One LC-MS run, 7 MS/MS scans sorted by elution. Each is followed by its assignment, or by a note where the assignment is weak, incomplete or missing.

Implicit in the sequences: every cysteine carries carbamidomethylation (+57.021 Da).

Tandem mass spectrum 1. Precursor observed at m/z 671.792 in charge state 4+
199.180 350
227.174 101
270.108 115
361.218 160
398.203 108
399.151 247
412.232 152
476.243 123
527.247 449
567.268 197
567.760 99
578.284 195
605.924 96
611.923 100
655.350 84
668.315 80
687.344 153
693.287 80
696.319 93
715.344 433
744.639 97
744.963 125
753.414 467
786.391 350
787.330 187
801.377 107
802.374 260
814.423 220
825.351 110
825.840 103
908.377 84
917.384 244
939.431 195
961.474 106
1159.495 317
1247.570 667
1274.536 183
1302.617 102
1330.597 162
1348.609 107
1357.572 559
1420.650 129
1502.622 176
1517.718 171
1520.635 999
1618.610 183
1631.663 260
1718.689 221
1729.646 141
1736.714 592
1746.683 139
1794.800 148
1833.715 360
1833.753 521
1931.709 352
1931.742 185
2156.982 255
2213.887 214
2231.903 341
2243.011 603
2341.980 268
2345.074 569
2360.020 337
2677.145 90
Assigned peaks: {"1520.635": "y12-H3PO4", "1736.714": "y14-H3PO4", "1357.572": "y11-H3PO4", "1833.753": "y15-H3PO4", "753.414": "b7", "527.247": "y4", "786.391": "y6", "199.180": "a2", "2231.903": "y19-H3PO4", "2360.020": "y20-H3PO4", "1159.495": "y9", "399.151": "PGDE internal", "917.384": "y15-H3PO4(2+)", "1931.742": "y15", "1618.610": "y12", "1274.536": "y10", "412.232": "y3", "1729.646": "y13-H2O", "270.108": "PGD internal", "825.351": "y13-H3PO4(2+)", "398.203": "KPGD internal", "227.174": "b2", "655.350": "y5"}
Proposed peptide: LLKPGDEPSEYT(ph)DEEDMKDHQK, 80%; alternatively LLKPGDEPS(ph)EYTDEEDMKDHQK, 20%
Too few site-determining ions to place the modification firmly.

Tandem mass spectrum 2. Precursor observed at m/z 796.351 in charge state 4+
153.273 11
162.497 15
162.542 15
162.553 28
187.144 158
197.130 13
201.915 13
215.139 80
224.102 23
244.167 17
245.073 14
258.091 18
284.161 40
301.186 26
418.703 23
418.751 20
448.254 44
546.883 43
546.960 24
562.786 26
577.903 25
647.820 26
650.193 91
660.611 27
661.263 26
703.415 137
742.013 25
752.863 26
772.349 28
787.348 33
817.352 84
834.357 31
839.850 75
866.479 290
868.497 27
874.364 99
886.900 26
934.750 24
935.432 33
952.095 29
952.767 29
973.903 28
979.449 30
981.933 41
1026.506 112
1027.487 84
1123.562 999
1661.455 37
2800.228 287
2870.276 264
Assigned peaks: {"1123.562": "y10", "866.479": "y8", "2870.276": "y26-H3PO4", "187.144": "a2", "703.415": "y7", "1026.506": "y9", "215.139": "b2", "448.254": "y4", "284.161": "b3-H3PO4", "301.186": "y3", "258.091": "PC internal", "244.167": "y2", "197.130": "b2-H2O"}
Proposed peptide: TLS(ph)PGSHAEHEGKPYCNNPCYAALFGPK, 80%; alternatively TLSPGS(ph)HAEHEGKPYCNNPCYAALFGPK, 10%; alternatively anything else, 10%
Too few site-determining ions to place the modification firmly.

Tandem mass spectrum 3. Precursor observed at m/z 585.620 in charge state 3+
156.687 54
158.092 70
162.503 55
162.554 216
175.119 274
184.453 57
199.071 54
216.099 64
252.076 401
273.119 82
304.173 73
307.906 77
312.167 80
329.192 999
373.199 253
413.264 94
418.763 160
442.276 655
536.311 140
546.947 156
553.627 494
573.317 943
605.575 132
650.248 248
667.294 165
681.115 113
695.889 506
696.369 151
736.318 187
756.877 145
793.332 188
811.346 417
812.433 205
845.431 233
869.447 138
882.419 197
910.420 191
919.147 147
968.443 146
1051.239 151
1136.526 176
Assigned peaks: {"329.192": "y3", "573.317": "y5", "442.276": "y4", "811.346": "b7", "175.119": "y1", "373.199": "b3-H3PO4", "845.431": "y8", "812.433": "b8-H3PO4", "882.419": "a8", "910.420": "b8", "793.332": "b7-H2O", "736.318": "b6-H2O", "667.294": "b5", "273.119": "GSQ internal", "312.167": "y3-NH3", "304.173": "b2", "158.092": "y1-NH3", "216.099": "SQ internal"}
Proposed peptide: RFS(ph)PVSGVGSQMLPGR, 99%

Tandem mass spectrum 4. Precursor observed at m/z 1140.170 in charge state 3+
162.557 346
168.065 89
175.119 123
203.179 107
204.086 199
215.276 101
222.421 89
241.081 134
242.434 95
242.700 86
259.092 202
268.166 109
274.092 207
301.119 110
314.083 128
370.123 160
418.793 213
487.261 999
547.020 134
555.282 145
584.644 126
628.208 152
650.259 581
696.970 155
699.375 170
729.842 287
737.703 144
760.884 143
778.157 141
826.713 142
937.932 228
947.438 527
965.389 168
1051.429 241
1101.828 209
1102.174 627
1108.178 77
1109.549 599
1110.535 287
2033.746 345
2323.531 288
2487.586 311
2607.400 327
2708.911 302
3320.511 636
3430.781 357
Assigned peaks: nothing assigned
Proposed peptide: unidentified

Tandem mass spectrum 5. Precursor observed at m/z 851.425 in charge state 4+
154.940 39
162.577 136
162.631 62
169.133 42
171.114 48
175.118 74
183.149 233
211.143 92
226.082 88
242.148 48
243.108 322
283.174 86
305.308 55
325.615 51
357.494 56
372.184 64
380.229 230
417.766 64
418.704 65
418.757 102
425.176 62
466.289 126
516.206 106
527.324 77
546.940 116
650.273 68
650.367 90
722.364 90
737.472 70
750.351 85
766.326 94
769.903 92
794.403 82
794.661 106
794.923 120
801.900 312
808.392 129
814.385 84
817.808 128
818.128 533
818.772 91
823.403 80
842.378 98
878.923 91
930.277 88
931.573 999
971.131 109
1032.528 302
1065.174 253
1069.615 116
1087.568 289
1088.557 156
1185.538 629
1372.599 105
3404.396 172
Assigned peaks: {"931.573": "y9", "183.149": "a2", "380.229": "PPGK internal", "466.289": "y9(2+)", "211.143": "b2", "283.174": "PGK internal", "794.403": "y15-H3PO4(2+)", "527.324": "y5", "175.118": "y1", "737.472": "y7", "417.766": "y8(2+)"}
Proposed peptide: LPPGKPSAGDVNRPFSPPVHS(ph)SS(ph)PPPLAPLAR, 25%; alternatively LPPGKPSAGDVNRPFSPPVHSS(ph)S(ph)PPPLAPLAR, 5%; alternatively LPPGKPSAGDVNRPFS(ph)PPVHSSS(ph)PPPLAPLAR, 5%; alternatively LPPGKPSAGDVNRPFSPPVHS(ph)S(ph)SPPPLAPLAR, 5%; alternatively anything else, 60%
Too few site-determining ions to place the modification firmly.

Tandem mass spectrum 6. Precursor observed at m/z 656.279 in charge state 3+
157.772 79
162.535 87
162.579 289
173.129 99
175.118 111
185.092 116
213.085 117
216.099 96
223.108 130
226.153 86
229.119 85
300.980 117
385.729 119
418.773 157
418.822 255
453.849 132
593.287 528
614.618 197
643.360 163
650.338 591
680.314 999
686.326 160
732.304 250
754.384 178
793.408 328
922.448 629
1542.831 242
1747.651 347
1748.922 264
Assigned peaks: {"680.314": "y6", "922.448": "y8", "593.287": "y5", "793.408": "y7", "223.108": "a2", "175.118": "y1"}
Proposed peptide: SYSS(ph)PDISQELSTETSR, 50%; alternatively S(ph)YSSPDISQELSTETSR, 20%; alternatively SYS(ph)SPDISQELSTETSR, 10%; alternatively SY(ph)SSPDISQELSTETSR, 5%; alternatively anything else, 15%
Too few site-determining ions to place the modification firmly.

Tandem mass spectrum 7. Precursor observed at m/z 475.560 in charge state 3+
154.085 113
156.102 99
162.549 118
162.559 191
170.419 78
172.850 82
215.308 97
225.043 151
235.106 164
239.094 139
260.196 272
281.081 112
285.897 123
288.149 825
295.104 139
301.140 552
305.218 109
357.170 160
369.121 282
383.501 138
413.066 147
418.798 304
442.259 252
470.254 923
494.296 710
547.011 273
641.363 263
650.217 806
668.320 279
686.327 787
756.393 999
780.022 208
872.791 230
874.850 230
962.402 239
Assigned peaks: {"756.393": "y6", "470.254": "b4-H3PO4", "288.149": "b2", "686.327": "b6-H3PO4", "494.296": "y4", "260.196": "y2", "641.363": "y5", "235.106": "FS internal", "357.170": "b3-H3PO4"}
Proposed peptide: RMS(ph)LTDFSFIK, 98%

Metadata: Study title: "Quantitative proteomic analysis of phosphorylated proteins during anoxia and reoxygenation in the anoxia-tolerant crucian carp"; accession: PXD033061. Sample source (organism): Carassius carassius. Sample conditions: material: brain; extract: phosphopeptides (TiO2 enrichment). The peptides come from proteins digested with trypsin. Data acquired on Q Exactive.